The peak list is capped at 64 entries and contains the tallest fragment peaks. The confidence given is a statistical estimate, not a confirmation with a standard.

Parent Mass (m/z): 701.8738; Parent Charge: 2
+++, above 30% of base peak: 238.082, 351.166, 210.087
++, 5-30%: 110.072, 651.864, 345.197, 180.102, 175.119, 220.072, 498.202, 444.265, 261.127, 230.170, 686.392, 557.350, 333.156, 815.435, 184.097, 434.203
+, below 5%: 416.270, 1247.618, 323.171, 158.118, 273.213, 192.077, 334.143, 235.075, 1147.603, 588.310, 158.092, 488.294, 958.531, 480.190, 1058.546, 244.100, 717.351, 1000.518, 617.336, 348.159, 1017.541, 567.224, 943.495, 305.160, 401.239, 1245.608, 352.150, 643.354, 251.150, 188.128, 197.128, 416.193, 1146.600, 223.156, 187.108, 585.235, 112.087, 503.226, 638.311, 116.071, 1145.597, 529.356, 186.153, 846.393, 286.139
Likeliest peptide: (+229.16)-DVIEEQGK(+100.02)R - probable, 90%
Elemental formula: C56[13C]4H100N15[15N]O22 | Monoisotopic mass: 1401.7303 Da | Mass error: +2.0 ppm | Explained intensity: 21% | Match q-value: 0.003 | Protein match: Ryanodine receptor 1 (Ryr1, E9PZQ0) | Location: 3944-3952 | Protein's organism: Mus musculus | Neutral mass: 1401.733 Da | Order not fixed by the main ion series: none
Labelled peaks: imm R-NH3 112.09; y1-NH3 158.09; y1 175.12; whole tag 230.17; b1 345.20; a2 416.27; b2 444.27; a3 529.36; b3 557.35; y4 588.31; b4 686.39; y5 717.35; b5 815.44; y6 846.39; b6 943.50; b7 1000.52; y8 1058.55

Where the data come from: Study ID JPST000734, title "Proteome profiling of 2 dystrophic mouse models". The sample was taken from Mus musculus. Recorded for this sample: strain: C57BL/6 background; material: tibialis anterior muscle; health: mixed: healthy and Duchenne muscular dystrophy models; time: 80 weeks of age; multiplexed genotypes: wild type, mdx, mdx52 (3 mice each); fraction: IEF fraction 15. Cleaved with trypsin. Instrument used: Q Exactive. Fragmentation used: HCD.